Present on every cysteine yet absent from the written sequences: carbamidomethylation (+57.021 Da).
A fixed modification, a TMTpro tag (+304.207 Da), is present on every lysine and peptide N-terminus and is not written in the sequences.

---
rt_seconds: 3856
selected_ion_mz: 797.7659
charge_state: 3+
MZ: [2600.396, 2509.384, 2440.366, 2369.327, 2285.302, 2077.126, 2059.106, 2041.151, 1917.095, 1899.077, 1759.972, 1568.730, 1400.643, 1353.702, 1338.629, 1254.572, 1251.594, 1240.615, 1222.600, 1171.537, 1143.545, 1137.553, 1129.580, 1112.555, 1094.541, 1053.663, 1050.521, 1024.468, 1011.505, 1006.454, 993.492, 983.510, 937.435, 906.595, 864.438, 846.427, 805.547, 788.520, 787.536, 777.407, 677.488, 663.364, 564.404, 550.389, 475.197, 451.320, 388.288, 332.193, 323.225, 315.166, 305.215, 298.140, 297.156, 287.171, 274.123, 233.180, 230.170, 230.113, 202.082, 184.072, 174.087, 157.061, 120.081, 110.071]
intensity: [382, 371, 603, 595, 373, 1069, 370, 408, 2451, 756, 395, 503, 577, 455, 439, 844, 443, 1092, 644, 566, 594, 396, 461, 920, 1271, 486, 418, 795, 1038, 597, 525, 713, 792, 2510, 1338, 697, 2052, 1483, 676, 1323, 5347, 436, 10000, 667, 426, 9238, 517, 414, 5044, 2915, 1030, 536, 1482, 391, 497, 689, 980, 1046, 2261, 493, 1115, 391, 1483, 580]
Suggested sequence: NSLCPSSSNSFTQLLK
Confidence in the match: 99%
Mods: only the fixed ones | Explained intensity: 52% | Cleavages seen: 9 of 15 | Residues the ladder does not order: N1-S7
Marked peaks: 120.081 = immonium F | 174.087 = internal-SN-CO | 184.072 = internal-SN-H2O | 202.082 = internal-SN | 230.113 = internal-TQ | 274.123 = internal-LC | 305.215 = intact tag | 451.320 = y1 | 564.404 = y2 | 677.488 = y3 | 787.536 = y4-H2O | 788.520 = y4-NH3 | 805.547 = y4 | 906.595 = y5 | 1050.521 = b7 | 1053.663 = y6 | 1137.553 = b8 | 1251.594 = b9 | 1338.629 = b10 | 1568.730 = b12-H2O

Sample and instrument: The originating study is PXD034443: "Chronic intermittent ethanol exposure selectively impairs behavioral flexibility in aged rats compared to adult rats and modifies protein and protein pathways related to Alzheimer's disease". Sample: Rattus norvegicus. Sample details: material: hippocampus; time: aged (70 weeks old at start); tmt mix: ethanol gavage and water gavage rats; fraction: 14. Proteolysis was carried out with trypsin. Mass spectrometer: Q Exactive HF.